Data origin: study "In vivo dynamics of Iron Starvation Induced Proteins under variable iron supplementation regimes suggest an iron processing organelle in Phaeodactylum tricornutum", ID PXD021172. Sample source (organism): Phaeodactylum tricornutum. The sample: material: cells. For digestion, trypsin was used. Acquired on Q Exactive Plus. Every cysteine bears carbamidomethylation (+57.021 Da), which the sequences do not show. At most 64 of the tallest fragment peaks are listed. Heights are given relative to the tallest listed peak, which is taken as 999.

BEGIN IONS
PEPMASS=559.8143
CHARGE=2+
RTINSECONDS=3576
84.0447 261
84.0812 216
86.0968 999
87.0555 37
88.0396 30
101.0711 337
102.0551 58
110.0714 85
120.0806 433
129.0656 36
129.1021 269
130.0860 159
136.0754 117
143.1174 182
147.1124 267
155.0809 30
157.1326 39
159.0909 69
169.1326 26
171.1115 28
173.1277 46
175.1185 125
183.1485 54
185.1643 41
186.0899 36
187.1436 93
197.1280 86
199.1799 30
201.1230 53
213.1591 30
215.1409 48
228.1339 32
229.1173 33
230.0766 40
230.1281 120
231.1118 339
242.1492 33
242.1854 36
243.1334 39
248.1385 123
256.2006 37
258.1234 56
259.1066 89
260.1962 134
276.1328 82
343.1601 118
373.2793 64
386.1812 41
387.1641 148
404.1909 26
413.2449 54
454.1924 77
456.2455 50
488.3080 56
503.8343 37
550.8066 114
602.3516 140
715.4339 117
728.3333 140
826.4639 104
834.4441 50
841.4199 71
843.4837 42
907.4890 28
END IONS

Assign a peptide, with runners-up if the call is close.
QFQLNDLLK
Est. probability: 0.99

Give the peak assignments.
84.0447	Imm-Q-NH3
84.0812	Imm-K-NH3
86.0968	Imm-L/I
87.0555	Imm-N
88.0396	Imm-D
101.0711	a1
120.0806	Imm-F
129.1021	y1-H2O
130.0860	y1-NH3
147.1124	y1
201.1230	internal-DL-CO
228.1339	internal-LN
229.1173	internal-DL
230.0766	internal-ND
242.1492	internal-QL
242.1854	y2-H2O
248.1385	a2
258.1234	b2-H2O
259.1066	b2-NH3
260.1962	y2
276.1328	b2
343.1601	internal-LND
373.2793	y3
386.1812	b3-H2O
387.1641	b3-NH3
404.1909	b3
413.2449	y7-H2O^2
456.2455	internal-LNDL
488.3080	y4
550.8066	parent-H2O^2
602.3516	y5
715.4339	y6
728.3333	b6-H2O
826.4639	y7-NH3
841.4199	b7-H2O
843.4837	y7

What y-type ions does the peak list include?
y1, y2, y3, y4, y5, y6 and y7.